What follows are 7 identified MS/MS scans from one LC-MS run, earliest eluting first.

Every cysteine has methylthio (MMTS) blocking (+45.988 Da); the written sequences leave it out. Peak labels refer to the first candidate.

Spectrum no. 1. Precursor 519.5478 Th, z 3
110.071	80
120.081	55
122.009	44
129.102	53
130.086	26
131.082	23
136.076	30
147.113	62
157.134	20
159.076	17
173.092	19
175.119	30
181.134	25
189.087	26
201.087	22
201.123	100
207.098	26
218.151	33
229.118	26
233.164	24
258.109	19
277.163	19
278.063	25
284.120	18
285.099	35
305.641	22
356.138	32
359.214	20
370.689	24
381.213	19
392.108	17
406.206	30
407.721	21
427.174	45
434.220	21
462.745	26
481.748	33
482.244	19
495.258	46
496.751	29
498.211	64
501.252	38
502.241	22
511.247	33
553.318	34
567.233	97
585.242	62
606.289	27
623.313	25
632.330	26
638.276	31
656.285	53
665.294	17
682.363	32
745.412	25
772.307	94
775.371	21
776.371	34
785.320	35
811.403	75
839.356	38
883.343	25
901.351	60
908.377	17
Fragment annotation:
m/z 147.113: y_1
m/z 218.151: y_2
m/z 381.213: y_3
m/z 495.258: y_4
m/z 623.313: y_5
m/z 772.307: y_6
m/z 901.351: y_7
m/z 285.099: b_2
m/z 356.138: b_3
m/z 427.174: b_4
m/z 498.211: b_5
m/z 585.242: b_6
m/z 656.285: b_7
m/z 785.320: b_8
m/z 129.102: y_1-H2O
m/z 130.086: y_1-NH3
m/z 201.123: y_2-NH3
m/z 606.289: y_5-NH3
m/z 883.343: y_7-H2O
m/z 567.233: b_6-H2O
m/z 284.120: b_6-H2O 2+
m/z 638.276: b_7-H2O
m/z 131.082: internal-AS-CO
m/z 159.076: internal-AS
m/z 173.092: internal-AE-CO
m/z 201.087: internal-AE
m/z 278.063: internal-CQ
m/z 392.108: internal-CQN
m/z 110.071: imm. H
m/z 136.076: imm. Y
Interpretation: HM(ox)AAASAECQNYAK
ID confidence: 99%
Modifications: oxidation on M2; Molecular formula: C62H97N19O22S3; Precursor error: -0.1 ppm; Precursor neutral mass: 1555.622 Da

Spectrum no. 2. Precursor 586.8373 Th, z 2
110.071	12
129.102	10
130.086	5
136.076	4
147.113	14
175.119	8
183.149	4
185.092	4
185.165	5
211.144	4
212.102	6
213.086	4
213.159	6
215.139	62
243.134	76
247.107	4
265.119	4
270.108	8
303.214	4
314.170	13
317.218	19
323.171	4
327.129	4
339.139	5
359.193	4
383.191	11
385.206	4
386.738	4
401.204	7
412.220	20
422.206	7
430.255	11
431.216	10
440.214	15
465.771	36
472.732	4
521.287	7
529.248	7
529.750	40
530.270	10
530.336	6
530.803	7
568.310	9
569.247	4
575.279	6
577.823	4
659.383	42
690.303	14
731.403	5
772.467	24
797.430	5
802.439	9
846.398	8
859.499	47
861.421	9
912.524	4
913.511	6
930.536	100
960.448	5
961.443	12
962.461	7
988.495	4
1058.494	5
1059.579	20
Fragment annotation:
m/z 147.113: y_1
m/z 303.214: y_2
m/z 530.336: y_4
m/z 659.383: y_5
m/z 772.467: y_6
m/z 386.738: y_6 2+
m/z 859.499: y_7
m/z 430.255: y_7 2+
m/z 930.536: y_8
m/z 465.771: y_8 2+
m/z 1059.579: y_9
m/z 243.134: b_2
m/z 314.170: b_3
m/z 401.204: b_4
m/z 129.102: y_1-H2O
m/z 130.086: y_1-NH3
m/z 912.524: y_8-H2O
m/z 913.511: y_8-NH3
m/z 521.287: y_9-H2O 2+
m/z 383.191: b_4-H2O
m/z 215.139: a_2
Interpretation: LEASIENLRK
ID confidence: 99%
Modifications: none; Molecular formula: C50H89N15O17; Precursor error: +3.4 ppm; Precursor neutral mass: 1171.660 Da

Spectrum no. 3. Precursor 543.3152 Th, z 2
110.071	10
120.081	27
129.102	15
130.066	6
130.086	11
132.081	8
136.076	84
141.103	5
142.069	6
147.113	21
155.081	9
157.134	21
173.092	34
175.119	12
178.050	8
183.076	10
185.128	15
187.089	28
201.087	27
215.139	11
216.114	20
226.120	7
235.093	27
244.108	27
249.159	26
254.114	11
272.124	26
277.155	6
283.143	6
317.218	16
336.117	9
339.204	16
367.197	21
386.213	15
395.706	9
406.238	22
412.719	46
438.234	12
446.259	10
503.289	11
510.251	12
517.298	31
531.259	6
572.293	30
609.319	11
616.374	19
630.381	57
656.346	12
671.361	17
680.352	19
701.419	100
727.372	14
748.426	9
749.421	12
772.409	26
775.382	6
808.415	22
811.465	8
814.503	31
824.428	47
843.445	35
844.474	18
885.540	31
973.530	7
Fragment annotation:
m/z 147.113: y_1
m/z 317.218: y_3
m/z 446.259: y_4
m/z 517.298: y_5
m/z 630.381: y_6
m/z 701.419: y_7
m/z 814.503: y_8
m/z 885.540: y_9
m/z 201.087: b_2
m/z 272.124: b_3
m/z 129.102: y_1-H2O
m/z 130.086: y_1-NH3
m/z 183.076: b_2-H2O
m/z 254.114: b_3-H2O
m/z 367.197: b_4-H2O
m/z 438.234: b_5-H2O
m/z 808.415: b_9-H2O
m/z 173.092: a_2
Interpretation: EAALALAEGLK
ID confidence: 99%
Modifications: none; Molecular formula: C48H84N12O16; Precursor error: +2.8 ppm; Precursor neutral mass: 1084.616 Da

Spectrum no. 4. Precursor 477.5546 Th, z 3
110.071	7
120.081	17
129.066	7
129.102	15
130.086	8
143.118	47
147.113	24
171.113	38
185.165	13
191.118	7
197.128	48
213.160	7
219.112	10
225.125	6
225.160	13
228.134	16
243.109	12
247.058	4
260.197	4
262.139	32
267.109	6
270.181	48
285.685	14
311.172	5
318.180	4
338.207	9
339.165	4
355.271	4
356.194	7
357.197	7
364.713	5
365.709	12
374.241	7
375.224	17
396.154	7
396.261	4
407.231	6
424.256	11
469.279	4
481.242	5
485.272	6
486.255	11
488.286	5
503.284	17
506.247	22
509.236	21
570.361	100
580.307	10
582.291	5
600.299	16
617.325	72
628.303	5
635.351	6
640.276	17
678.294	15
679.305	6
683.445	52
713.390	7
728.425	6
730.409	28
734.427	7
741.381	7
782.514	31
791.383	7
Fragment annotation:
m/z 147.113: y_1
m/z 260.197: y_2
m/z 506.247: y_4
m/z 678.294: y_6
m/z 791.383: y_7
m/z 267.109: b_2
m/z 396.154: b_3
m/z 509.236: b_4
m/z 640.276: b_5
m/z 129.102: y_1-H2O
m/z 130.086: y_1-NH3
m/z 481.242: a_4
m/z 110.071: imm. H
Interpretation: HEELMLGDPCLK
ID confidence: 90%
Modifications: only the fixed ones; Molecular formula: C60H99N15O19S3; Precursor error: +1.1 ppm; Precursor neutral mass: 1429.642 Da
Probable second peptide in the scan: GLVLPVGGIK, charge 2, m/z 476.81; its peaks: b_2 171.113, b_3 270.181, y_4 374.241, y_6 570.361, y_7 683.445, y_8 782.514

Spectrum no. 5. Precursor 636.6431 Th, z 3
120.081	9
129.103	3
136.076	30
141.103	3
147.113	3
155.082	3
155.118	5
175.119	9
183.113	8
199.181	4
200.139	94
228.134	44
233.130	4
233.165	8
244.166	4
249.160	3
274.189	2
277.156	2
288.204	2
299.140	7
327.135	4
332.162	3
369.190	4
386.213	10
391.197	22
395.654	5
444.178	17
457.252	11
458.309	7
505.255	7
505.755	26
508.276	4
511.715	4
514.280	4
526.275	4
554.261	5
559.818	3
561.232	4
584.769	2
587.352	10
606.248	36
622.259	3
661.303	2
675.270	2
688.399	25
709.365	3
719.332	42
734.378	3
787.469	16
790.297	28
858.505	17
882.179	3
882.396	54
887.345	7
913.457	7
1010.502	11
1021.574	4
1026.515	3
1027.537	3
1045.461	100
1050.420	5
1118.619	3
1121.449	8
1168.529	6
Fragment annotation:
m/z 175.119: y_1
m/z 274.189: y_2
m/z 458.309: y_4
m/z 587.352: y_5
m/z 688.399: y_6
m/z 787.469: y_7
m/z 858.505: y_8
m/z 1021.574: y_9
m/z 1118.619: y_10
m/z 559.818: y_10 2+
m/z 526.275: b_5
m/z 675.270: b_6
m/z 790.297: b_7
m/z 395.654: b_7 2+
m/z 887.345: b_8
m/z 444.178: b_8 2+
m/z 1050.420: b_9
m/z 1121.449: b_10
m/z 561.232: b_10 2+
m/z 332.162: internal-PYA
m/z 136.076: imm. Y
Interpretation: RPSANCDPYAVTEAIVR
ID confidence: 99%
Modifications: only the fixed ones; Molecular formula: C80H130N24O26S2; Precursor error: +2.4 ppm; Precursor neutral mass: 1906.907 Da
Probable second peptide in the scan: NIYYLCAPNR, charge 2, m/z 636.80; its peaks: b_2 228.134, y_3 386.213, b_3 391.197, y_4 457.252, b_4 554.261, y_5 606.248, y_6 719.332, y_7 882.396, y_8 1045.461

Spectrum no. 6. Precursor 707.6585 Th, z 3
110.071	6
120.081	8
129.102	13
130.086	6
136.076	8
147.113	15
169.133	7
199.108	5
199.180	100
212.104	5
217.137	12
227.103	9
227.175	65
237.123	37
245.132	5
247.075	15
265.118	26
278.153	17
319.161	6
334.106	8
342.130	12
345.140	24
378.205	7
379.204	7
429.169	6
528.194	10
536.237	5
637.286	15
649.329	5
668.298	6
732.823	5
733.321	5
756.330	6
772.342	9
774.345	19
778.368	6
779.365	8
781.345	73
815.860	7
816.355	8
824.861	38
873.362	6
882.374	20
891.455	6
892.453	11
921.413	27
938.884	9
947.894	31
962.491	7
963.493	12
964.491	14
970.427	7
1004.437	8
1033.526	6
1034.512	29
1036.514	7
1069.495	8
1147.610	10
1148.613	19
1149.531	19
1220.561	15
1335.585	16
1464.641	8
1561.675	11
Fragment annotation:
m/z 147.113: y_1
m/z 278.153: y_2
m/z 536.237: y_4
m/z 637.286: y_5
m/z 774.345: y_6
m/z 921.413: y_7
m/z 1149.531: y_9
m/z 1220.561: y_10
m/z 1335.585: y_11
m/z 668.298: y_11 2+
m/z 1464.641: y_12
m/z 732.823: y_12 2+
m/z 1561.675: y_13
m/z 781.345: y_13 2+
m/z 824.861: y_14 2+
m/z 882.374: y_15 2+
m/z 947.894: y_16 2+
m/z 1004.437: y_17 2+
m/z 227.175: b_2
m/z 129.102: y_1-H2O
m/z 130.086: y_1-NH3
m/z 756.330: y_6-H2O
m/z 772.342: y_13-H2O 2+
m/z 815.860: y_14-H2O 2+
m/z 816.355: y_14-NH3 2+
m/z 873.362: y_15-H2O 2+
m/z 938.884: y_16-H2O 2+
m/z 199.180: a_2
m/z 199.108: internal-PE-CO
m/z 217.137: internal-LM-CO
m/z 227.103: internal-PE
m/z 245.132: internal-LM
m/z 247.075: internal-MD
m/z 334.106: internal-MDS
m/z 342.130: internal-PED
m/z 528.194: internal-PEDAD
m/z 110.071: imm. H
m/z 120.081: imm. F
m/z 733.321: y_12 2+ M+1
Interpretation: ILMDSPEDADIFHTEEMK
ID confidence: 99%
Modifications: none; Molecular formula: C91H141N21O33S2; Precursor error: +4.5 ppm; Precursor neutral mass: 2119.954 Da

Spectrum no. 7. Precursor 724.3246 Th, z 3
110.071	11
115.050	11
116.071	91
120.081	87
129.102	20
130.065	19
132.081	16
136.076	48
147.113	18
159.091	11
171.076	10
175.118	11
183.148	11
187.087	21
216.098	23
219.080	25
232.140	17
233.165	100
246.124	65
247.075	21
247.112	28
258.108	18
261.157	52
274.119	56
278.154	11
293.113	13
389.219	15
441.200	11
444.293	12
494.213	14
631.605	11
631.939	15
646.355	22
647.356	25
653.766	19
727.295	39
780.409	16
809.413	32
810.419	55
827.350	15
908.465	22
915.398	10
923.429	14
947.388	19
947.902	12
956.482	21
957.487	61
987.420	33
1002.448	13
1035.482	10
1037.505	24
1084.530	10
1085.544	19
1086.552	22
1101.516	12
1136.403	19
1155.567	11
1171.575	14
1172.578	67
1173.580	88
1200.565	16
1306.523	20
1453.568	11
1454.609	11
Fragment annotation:
m/z 147.113: y_1
m/z 987.420: y_8
m/z 494.213: y_8 2+
m/z 1136.403: y_9
m/z 1306.523: y_11
m/z 653.766: y_11 2+
m/z 1453.568: y_12
m/z 727.295: y_12 2+
m/z 827.350: y_14 2+
m/z 261.157: b_2
m/z 389.219: b_3
m/z 129.102: y_1-H2O
m/z 947.388: b_16-NH3 2+
m/z 233.165: a_2
m/z 110.071: imm. H
m/z 120.081: imm. F
Interpretation: FIQESIFGLCPHM(ox)TEDNK
ID confidence: 90%
Modifications: oxidation on M13; Molecular formula: C94H143N23O30S3; Precursor error: -0.6 ppm; Precursor neutral mass: 2169.952 Da

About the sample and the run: The sample is from Rattus norvegicus. Sample details: strain: BXH6 recombinant inbred; material: liver; genotype: wild type. Enzyme: trypsin. Mass spectrometer: Orbitrap Exploris 480. Fragmentation method: HCD.